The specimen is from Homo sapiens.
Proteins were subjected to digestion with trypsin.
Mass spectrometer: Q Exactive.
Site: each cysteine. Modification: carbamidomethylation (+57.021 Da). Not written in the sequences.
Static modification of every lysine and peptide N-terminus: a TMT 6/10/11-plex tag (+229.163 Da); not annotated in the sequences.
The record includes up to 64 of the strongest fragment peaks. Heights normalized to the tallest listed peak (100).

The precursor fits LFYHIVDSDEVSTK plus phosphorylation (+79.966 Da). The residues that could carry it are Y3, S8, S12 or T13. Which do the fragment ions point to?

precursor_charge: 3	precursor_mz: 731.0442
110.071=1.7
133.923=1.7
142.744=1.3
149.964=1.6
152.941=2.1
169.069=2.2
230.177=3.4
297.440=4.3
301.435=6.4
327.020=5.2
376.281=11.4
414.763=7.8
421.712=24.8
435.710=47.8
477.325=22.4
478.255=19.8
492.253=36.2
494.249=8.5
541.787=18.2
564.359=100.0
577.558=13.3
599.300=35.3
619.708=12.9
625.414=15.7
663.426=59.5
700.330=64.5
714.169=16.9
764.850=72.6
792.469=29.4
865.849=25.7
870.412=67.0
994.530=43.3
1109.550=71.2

Putting the modification on Y3 matches b4^2 at 435.710, b4 at 870.412 and y8 at 1109.550; putting it on S8 does not. Checked against y3 at 564.359, b10^2 at 764.850 and y8 at 1109.550: Y3 fits, no fit for S12. Modification at Y3 explains y3 at 564.359, b10^2 at 764.850 and y8 at 1109.550; modification at T13 does not. Localized to Y3: LFY(+79.97)HIVDSDEVSTK.

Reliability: firm
Peak annotations:
  110.071 imm H
  376.281 y1
  435.710 b4^2
  477.325 y2
  492.253 b5^2
  541.787 b6^2
  564.359 y3
  599.300 b7^2
  663.426 y4
  700.330 b9^2
  764.850 b10^2
  792.469 y5
  870.412 b4
  994.530 y7
  1109.550 y8